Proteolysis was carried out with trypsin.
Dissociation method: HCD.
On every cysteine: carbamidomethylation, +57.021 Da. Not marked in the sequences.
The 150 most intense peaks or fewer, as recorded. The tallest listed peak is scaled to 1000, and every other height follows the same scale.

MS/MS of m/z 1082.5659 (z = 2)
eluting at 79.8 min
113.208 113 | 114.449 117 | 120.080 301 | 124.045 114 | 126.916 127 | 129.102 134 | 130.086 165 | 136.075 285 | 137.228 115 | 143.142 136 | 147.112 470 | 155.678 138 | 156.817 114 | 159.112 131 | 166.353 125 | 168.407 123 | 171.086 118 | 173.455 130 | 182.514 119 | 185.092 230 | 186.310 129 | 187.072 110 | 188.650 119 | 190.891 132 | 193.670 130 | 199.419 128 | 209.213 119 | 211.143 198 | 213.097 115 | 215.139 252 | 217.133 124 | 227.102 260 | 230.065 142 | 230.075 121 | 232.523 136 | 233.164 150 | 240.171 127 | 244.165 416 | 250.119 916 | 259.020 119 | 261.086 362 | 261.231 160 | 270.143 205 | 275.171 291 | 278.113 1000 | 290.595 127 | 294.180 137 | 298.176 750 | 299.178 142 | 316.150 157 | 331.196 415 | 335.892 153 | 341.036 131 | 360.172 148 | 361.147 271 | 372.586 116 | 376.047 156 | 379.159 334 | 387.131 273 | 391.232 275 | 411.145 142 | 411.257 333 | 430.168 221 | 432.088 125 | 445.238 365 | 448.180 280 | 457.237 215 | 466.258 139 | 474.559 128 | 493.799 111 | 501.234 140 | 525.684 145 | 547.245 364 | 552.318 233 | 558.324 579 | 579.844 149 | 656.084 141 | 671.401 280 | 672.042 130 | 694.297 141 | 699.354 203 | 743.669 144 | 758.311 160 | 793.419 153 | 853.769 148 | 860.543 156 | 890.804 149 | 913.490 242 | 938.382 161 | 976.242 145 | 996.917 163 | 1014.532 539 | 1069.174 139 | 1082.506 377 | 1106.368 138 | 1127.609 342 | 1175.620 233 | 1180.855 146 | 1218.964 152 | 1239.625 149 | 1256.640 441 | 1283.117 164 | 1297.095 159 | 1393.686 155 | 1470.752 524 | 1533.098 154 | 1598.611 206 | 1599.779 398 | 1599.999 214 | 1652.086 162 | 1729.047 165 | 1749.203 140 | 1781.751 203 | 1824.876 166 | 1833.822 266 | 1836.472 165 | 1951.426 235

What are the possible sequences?
NYTSVETLEITQNLLNSPK (0.99)

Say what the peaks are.
y1 at 147.112, y2 at 244.165, y3 at 331.196, y4 at 445.238, y5 at 558.324, y6 at 671.401, b2 at 278.113, b3 at 379.159, b6 at 694.297, y1-H2O at 129.102, y1-NH3 at 130.086, b2-NH3 at 261.086, b3-H2O at 361.147, b4-H2O at 448.180, b5-H2O at 547.245, a2 at 250.119, int. SVE at 316.150, int. ITQN at 457.237, imm Y at 136.075

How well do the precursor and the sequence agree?
Theory gives m/z 1082.5602; the error is then +5.2 ppm.